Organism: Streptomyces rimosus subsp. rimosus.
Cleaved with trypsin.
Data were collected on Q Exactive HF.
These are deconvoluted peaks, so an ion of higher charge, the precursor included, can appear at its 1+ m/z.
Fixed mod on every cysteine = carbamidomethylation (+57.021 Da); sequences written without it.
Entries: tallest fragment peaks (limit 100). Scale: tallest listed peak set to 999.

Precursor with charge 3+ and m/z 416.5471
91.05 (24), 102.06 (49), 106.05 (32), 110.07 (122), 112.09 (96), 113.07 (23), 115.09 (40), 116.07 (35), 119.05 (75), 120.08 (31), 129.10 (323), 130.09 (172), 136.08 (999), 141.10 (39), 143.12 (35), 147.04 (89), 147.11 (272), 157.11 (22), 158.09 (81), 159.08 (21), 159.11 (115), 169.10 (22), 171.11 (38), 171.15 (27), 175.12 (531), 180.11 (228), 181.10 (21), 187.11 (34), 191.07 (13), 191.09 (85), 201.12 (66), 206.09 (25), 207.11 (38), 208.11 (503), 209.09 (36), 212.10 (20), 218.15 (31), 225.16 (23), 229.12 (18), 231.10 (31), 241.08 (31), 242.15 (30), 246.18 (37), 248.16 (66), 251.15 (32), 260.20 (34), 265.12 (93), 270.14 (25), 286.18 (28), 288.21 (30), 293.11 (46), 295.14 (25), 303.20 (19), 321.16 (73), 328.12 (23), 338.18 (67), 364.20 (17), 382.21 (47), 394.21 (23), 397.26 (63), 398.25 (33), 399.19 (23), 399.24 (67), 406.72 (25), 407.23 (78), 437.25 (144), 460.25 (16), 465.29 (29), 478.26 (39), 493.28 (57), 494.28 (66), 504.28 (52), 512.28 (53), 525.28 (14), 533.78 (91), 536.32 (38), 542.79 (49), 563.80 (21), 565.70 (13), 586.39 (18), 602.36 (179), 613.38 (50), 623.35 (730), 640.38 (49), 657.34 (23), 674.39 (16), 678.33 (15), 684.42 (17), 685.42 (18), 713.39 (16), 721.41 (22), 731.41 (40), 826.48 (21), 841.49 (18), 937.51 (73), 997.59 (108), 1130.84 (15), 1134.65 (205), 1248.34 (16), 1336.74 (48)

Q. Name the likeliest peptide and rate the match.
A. {"YEESVKDHLK": "very strong"}

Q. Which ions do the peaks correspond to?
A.
m/z 102.06: imm E
m/z 110.07: imm H
m/z 129.10: y1-H2O
m/z 130.09: y1-NH3
m/z 136.08: imm Y
m/z 147.11: y1
m/z 260.20: y2
m/z 265.12: a2
m/z 293.11: b2
m/z 397.26: y3
m/z 478.26: y8^2+
m/z 494.28: y4-H2O
m/z 512.28: y4
m/z 533.78: y9-H2O^2+
m/z 542.79: y9^2+
m/z 623.35: y5-NH3
m/z 640.38: y5
m/z 826.48: y7
m/z 937.51: y8-H2O

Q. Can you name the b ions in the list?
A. b2.